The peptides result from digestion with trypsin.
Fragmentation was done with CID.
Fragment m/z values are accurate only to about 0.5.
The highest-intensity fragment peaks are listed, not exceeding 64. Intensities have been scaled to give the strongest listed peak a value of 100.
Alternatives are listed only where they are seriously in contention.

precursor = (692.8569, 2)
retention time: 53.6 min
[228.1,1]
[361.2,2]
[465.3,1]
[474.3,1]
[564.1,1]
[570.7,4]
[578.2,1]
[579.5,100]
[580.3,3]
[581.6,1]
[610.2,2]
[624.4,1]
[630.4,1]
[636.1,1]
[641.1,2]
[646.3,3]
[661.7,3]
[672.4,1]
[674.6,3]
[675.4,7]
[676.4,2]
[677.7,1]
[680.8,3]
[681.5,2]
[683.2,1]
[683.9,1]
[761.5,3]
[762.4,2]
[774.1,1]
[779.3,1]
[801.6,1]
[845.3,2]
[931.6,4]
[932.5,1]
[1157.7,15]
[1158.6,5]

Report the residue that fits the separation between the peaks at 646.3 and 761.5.
Observed difference: 115.2. Matching residue: aspartate (D). Residue mass: 115.0.

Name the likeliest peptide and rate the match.
NLPEGLDTAIGER
Confidence: 0.99

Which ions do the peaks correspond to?
y11^2+ 579.5, y11 1157.7, y11 13C 1158.6, y9 931.6, y6 646.3, y7 761.5, b6 624.4, y4 474.3, y9 13C 932.5

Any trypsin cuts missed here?
Zero.

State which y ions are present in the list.
y4, y6, y7, y9 and y11.